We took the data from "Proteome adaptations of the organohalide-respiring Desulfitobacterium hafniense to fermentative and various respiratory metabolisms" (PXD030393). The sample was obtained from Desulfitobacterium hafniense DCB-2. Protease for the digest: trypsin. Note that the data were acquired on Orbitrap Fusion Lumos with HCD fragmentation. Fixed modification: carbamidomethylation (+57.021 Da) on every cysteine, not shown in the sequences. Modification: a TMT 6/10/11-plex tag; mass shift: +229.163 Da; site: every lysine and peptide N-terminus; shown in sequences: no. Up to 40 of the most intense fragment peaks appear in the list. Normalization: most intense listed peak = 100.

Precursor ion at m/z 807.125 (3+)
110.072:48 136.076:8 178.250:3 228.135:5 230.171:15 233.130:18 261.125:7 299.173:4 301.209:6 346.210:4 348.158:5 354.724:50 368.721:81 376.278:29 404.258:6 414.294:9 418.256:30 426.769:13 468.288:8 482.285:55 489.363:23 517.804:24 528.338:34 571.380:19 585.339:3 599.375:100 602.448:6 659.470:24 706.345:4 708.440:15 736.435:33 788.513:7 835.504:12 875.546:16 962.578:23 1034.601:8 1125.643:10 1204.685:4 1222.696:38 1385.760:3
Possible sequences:
1) AINAHVQAYPYSSEGLLK	99%
Mods: only the fixed ones | Chemical formula: C105[13C]8H177N25[15N]2O31 | Monoisotopic mass: 2418.3313 Da | Bond coverage: 17 of 17 | Measured neutral mass: 2418.353 Da | Order taken from the database: none
Ion assignments: 110.072 = Imm-H, 136.076 = Imm-Y, 228.135 = internal-IN, 230.171 = tag ion, 233.130 = internal-YP-CO, 261.125 = internal-YP, 299.173 = internal-INA, 301.209 = b1, 348.158 = internal-PYS, 368.721 = b5 2+, 376.278 = y1, 414.294 = b2, 418.256 = b6 2+, 482.285 = b7 2+, 489.363 = y2, 517.804 = b8 2+, 528.338 = b3, 571.380 = a4, 599.375 = b4, 602.448 = y3, 659.470 = y4, 708.440 = a5, 736.435 = b5, 788.513 = y5, 835.504 = b6, 875.546 = y6, 962.578 = y7, 1034.601 = b8, 1125.643 = y8, 1204.685 = y9-H2O, 1222.696 = y9, 1385.760 = y10